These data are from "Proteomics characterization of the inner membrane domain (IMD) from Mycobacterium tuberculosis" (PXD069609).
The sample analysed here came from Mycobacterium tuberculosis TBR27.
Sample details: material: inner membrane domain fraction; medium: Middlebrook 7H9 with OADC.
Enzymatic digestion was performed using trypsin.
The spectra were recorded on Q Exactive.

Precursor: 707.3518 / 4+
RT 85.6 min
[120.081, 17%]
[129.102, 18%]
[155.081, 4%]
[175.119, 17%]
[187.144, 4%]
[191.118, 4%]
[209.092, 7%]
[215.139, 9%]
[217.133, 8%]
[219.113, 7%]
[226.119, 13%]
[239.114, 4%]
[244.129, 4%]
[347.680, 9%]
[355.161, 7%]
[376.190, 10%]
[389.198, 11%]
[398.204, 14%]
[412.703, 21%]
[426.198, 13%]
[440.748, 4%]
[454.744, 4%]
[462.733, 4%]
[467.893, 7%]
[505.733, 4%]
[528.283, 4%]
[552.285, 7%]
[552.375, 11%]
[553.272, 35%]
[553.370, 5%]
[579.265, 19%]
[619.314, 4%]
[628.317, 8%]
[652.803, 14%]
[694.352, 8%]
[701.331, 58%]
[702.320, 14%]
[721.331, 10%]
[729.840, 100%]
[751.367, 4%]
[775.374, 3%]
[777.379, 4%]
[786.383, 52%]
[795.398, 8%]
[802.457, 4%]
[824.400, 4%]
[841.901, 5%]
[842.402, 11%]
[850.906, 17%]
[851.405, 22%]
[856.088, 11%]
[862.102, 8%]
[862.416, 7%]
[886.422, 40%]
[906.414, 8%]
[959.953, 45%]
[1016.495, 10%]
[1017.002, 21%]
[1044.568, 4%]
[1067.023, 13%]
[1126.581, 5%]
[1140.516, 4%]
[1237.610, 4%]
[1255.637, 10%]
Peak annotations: y1 175.119 | y5 553.272 | y7 824.400 | y7(2+) 412.703 | y9(2+) 505.733 | y10(2+) 579.265 | y11(2+) 652.803 | y12(2+) 701.331 | y12(3+) 467.893 | y13(2+) 729.840 | y14(2+) 786.383 | y15(2+) 850.906 | y16(2+) 886.422 | y17(2+) 959.953 | y18(2+) 1016.495 | y19(2+) 1067.023 | b2 244.129 | b6 694.352 | b6(2+) 347.680 | b7 795.398 | b7(2+) 398.204 | b8(2+) 454.744 | b9(2+) 528.283 | b10 1126.581 | b11 1255.637 | b11(2+) 628.317 | y10-NH3 1140.516 | y13-NH3(2+) 721.331 | y15-H2O(2+) 841.901 | b2-H2O 226.119 | b7-H2O 777.379 | b7-H2O(2+) 389.198 | b11-H2O 1237.610 | b11-H2O(2+) 619.314 | internal-GP 155.081 | internal-TL-CO 187.144 | internal-FA-CO 191.118 | internal-TL 215.139 | internal-FA 219.113 | internal-HT 239.114 | Imm-F 120.081 | y15(2+) 13C 851.405 | y18(2+) 13C 1017.002
Match: DKDVVHTLFAEIGPFFADRDGGYTR (near certain, 99%)
Modified residues: none
Precursor error: +0.3 ppm
Bonds covered: 15 of 24
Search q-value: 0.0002
Protein match: Large ribosomal subunit protein bL17 (rplQ, P9WHD3)
Residues: 72-96